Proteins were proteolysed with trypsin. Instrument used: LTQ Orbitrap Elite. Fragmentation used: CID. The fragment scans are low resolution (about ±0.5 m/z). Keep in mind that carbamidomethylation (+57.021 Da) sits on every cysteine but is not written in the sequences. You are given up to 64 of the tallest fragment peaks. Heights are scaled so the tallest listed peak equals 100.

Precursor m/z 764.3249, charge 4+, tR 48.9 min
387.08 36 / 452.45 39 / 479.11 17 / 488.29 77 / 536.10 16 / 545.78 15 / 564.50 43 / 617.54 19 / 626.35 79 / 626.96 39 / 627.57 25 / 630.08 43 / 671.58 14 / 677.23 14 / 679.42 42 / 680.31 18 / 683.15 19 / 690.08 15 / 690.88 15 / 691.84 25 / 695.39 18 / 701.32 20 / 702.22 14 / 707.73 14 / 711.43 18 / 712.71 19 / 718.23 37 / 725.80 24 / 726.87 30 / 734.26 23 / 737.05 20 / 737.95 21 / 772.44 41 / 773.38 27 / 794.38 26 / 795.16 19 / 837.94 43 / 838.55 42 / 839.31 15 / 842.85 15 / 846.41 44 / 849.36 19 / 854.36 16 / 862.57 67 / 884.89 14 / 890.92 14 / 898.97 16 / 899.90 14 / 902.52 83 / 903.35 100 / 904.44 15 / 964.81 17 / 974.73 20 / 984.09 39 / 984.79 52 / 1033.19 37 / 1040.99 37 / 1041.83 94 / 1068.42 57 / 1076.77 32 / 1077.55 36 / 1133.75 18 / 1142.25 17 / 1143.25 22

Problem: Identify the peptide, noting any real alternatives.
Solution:
1) RTSPSDGAMANYESTEVMGDGESAHDSPR | 0.99

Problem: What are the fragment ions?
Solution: 903.35: b9+, 902.52: y17++, 626.35: b12++ or b6-H2O+, 837.94: y16++, 679.42: y13++, 772.44: b8+, 984.09: y18++, 452.45: b9++, 1040.99: y19++, 718.23: y20+++, 1076.77: y20++, 794.38: y15++, 734.26: b14++, 701.32: b7+, 849.36: b16++, 1142.25: y21++, 964.81: b18++, 898.97: b17++, 842.85: y24+++, 904.44: b9+ 13C

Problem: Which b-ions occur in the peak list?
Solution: b7, b8, b9, b14, b16, b17 and b18.

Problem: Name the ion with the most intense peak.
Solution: Ion b9+ is the peak at m/z 903.35: the first 9 residues (RTSPSDGAM), charge 1+.

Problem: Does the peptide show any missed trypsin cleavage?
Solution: It contains 1, located after R1.

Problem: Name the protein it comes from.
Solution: Isoform 2 of GTPase-activating protein and VPS9 domain-containing protein 1 (GAPVD1, Q14C86-2), residues 1042 to 1070; the same sequence is also encoded elsewhere (other genes: 2).